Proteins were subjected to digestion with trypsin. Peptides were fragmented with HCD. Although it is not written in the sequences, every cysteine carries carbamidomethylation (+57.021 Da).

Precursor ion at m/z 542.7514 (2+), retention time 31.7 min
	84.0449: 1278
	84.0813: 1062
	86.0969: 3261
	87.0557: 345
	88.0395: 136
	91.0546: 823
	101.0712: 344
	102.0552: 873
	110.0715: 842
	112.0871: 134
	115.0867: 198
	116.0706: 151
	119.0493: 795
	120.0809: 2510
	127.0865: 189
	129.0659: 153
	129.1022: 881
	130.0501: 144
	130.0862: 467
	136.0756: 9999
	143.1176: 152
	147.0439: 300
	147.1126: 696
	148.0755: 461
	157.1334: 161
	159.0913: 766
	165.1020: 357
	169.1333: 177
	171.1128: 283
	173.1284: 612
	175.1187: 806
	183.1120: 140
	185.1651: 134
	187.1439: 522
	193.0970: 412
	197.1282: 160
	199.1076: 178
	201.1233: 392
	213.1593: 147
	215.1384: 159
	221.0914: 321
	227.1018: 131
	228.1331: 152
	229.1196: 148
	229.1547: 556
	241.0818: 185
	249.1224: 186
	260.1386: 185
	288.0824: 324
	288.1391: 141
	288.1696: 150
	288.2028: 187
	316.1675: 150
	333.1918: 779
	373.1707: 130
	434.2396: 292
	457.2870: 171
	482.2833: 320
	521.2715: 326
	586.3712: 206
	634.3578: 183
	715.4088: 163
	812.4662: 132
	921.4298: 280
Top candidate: YGDDLSTWK
How sure: 50%
Other contenders: YGDDISTWK (50%)
Peaks accounted for (best match):
84.0813 → imm(K-NH3)
86.0969 → imm(L/I)
88.0395 → imm(D)
129.1022 → y1-H2O
130.0862 → y1-NH3
136.0756 → imm(Y)
147.1126 → y1
159.0913 → imm(W)
173.1284 → LS-CO internal
183.1120 → LS-H2O internal
193.0970 → a2
201.1233 → LS internal
221.0914 → b2
229.1196 → DL internal
288.0824 → GDD internal
316.1675 → y2-NH3
333.1918 → y2
434.2396 → y3
521.2715 → y4
634.3578 → y5
921.4298 → y8